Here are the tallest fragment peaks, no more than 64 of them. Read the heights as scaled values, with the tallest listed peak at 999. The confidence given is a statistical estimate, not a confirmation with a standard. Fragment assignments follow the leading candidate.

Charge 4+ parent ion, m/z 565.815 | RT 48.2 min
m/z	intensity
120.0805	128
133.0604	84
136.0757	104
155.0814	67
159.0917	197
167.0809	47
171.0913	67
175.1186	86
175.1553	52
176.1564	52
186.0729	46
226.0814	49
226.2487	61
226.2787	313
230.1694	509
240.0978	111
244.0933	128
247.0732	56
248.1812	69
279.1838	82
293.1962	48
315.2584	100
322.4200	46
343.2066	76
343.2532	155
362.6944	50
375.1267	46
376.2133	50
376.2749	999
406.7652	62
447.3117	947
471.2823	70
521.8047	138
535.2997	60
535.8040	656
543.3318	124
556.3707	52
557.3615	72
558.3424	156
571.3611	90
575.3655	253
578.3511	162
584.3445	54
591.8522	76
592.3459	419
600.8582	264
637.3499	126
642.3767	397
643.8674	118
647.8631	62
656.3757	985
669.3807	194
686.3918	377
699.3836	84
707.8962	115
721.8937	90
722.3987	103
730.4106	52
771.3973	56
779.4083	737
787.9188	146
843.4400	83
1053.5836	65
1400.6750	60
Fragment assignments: 230.1694: cleaved tag, 244.0933: internal DQ, 247.0732: internal MD, 315.2584: a1, 343.2532: b1, 376.2749: y1, 406.7652: b5^2, 447.3117: y2, 471.2823: b6^2, 535.8040: b7^2, 543.3318: b3, 557.3615: y3-18, 558.3424: y3-17, 575.3655: y3, 592.3459: b8^2, 647.8631: b9-17^2, 656.3757: b9^2, 721.8937: b10^2, 722.3987: b10^2 iso1, 779.4083: b11^2, 843.4400: b12^2, 1053.5836: b7-17
First choice: (+229.16)-IAELREELQMDQQAK(+229.16)
Estimated confidence: 99%
Lower-ranked matches: none
Molecular formula: C91[13C]8H168N24[15N]2O31S
Monoisotopic mass: 2259.2299 Da
Cleavages seen: 12 of 14
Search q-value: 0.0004
Species: Homo sapiens
Observed mass: 2259.231 Da
Stretches of unproven order: A2-E3, L4-R5

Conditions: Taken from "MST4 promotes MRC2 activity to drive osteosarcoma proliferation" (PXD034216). Sample: Homo sapiens. Conditions of this sample: strain: SaOS-2; material: osteosarcoma cells; tmt mix: MST4 overexpression and empty vector control, three replicates each. Digestion protease: trypsin. Acquisition: HCD on Orbitrap Fusion.